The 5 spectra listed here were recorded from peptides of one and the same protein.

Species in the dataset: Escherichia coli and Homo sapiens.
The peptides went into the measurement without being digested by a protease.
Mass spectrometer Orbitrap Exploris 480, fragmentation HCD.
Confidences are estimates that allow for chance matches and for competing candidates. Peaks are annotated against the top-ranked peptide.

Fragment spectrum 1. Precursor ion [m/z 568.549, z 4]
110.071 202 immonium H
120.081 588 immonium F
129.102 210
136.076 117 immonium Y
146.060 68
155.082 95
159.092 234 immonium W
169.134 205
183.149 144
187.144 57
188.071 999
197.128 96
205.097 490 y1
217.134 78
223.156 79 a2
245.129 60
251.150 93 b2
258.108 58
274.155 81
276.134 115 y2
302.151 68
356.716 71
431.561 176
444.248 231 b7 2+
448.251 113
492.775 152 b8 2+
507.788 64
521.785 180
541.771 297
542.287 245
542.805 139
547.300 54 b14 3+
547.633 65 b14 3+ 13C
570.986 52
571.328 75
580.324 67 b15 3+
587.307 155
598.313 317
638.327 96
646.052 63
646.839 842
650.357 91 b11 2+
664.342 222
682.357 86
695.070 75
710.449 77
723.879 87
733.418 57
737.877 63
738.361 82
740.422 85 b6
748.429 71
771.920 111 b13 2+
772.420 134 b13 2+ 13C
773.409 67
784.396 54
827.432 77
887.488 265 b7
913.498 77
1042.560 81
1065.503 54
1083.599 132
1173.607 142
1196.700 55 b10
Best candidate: HLYRGIFPVLCKDPVQEAW, probability 99%

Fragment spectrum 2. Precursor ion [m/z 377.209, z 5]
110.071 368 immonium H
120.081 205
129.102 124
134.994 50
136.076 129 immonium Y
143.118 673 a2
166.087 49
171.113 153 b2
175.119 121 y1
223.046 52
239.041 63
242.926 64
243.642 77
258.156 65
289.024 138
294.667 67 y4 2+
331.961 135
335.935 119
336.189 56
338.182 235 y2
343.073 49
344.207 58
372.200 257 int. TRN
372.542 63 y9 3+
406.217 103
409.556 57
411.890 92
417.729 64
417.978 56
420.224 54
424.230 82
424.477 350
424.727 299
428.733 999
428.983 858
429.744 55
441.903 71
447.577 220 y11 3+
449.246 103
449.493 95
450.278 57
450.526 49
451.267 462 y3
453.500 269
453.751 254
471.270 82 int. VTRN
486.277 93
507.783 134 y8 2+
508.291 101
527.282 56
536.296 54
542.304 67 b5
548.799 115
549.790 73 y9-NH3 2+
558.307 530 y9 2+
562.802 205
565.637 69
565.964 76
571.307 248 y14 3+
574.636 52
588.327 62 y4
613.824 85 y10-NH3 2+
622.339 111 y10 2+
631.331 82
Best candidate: AVTRNPQTARQAHLYR, probability 99%

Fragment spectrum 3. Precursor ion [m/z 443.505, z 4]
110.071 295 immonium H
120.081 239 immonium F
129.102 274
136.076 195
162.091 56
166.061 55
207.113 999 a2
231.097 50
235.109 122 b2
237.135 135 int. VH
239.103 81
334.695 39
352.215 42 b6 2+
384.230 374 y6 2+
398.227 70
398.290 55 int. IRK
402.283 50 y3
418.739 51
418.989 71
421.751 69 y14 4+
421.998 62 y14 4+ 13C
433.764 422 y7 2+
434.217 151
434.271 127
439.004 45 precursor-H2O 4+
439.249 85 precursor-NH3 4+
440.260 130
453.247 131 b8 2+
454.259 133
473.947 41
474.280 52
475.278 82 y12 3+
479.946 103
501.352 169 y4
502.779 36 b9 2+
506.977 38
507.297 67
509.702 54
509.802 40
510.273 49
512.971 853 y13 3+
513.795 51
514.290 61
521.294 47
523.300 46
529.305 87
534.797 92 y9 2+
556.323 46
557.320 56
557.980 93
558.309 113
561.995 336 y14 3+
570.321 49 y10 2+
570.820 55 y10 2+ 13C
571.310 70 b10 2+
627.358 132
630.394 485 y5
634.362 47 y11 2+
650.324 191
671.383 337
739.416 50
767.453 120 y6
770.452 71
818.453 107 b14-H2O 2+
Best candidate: SFIRKASDVHEVRKV, probability 99%

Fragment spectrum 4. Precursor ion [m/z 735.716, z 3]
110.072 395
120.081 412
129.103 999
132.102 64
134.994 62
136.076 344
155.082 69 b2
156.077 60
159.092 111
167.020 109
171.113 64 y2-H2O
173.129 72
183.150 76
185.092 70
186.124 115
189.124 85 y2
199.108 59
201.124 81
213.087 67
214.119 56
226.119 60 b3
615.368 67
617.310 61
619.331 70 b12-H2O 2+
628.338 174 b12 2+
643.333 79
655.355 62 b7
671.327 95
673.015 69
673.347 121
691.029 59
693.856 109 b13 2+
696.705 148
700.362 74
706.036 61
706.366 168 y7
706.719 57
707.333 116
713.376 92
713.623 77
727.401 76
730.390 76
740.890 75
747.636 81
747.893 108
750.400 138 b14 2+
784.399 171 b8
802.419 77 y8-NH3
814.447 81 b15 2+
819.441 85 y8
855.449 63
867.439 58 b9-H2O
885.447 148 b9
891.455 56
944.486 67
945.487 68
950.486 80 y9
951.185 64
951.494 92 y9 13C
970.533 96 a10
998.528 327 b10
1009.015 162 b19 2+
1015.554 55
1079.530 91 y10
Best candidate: GPASRSVETLKEMIKSGMNVA, probability 99%

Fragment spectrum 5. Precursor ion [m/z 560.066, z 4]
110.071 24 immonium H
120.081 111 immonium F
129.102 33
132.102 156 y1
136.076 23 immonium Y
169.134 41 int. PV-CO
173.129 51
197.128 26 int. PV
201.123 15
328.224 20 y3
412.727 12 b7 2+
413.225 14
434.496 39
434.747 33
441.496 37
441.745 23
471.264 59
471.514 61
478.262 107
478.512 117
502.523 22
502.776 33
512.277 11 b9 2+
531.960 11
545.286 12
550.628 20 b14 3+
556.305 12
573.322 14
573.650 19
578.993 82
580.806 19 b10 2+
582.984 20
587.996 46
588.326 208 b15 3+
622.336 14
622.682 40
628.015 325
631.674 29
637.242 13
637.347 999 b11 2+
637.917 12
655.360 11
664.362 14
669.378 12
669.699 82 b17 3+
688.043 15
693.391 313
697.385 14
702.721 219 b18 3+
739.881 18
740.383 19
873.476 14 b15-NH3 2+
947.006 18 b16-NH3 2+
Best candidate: RNPQTARQAHLYRGIFPVL, probability 99%

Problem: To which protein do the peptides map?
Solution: Pyruvate kinase PKM (PKM, P14618, Homo sapiens).

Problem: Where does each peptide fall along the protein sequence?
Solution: GPASRSVETLKEMIKSGMNVA (52-72), SFIRKASDVHEVRKV (243-257), AVTRNPQTARQAHLYR (452-467), RNPQTARQAHLYRGIFPVL (455-473), HLYRGIFPVLCKDPVQEAW (464-482).

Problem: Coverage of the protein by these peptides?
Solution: They cover 67 of 531 residues (13%).